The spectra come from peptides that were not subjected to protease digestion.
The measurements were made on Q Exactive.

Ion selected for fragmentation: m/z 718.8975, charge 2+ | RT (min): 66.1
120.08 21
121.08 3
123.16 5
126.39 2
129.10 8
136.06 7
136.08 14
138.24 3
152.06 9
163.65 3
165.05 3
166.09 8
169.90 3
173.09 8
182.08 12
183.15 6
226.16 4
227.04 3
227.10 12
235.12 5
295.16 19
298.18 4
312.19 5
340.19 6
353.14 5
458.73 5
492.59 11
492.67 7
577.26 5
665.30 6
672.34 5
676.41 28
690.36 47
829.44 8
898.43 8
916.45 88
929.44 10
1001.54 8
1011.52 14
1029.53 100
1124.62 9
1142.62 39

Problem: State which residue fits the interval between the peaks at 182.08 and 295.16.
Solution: Here the gap is 113.08, a match for leucine or isoleucine (L/I) with its residue mass of 113.08.

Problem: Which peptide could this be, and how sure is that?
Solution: HPVENIPEIILY (prob. 99%)

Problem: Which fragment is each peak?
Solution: [(182.08, "y1 +Y"), (295.16, "y2 +L"), (235.12, "b2 +HP"), (690.36, "b6"), (916.45, "b8 +PE"), (458.73, "b8++"), (1029.53, "b9 +I"), (1142.62, "b10 +I"), (1011.52, "b9-H2O"), (1124.62, "b10-H2O"), (1001.54, "a9"), (227.10, "internal PE"), (340.19, "internal IPE"), (136.08, "imm Y")]

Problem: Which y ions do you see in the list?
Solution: y1 and y2.

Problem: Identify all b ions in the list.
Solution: b2, b6, b8, b9 and b10.

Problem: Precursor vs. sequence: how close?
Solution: Theoretical m/z = 718.8928, thus error = +6.5 ppm.

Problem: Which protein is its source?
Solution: Mitochondrial adenyl nucleotide antiporter SLC25A25 (SLC25A25, Q6KCM7), residues 146 to 157.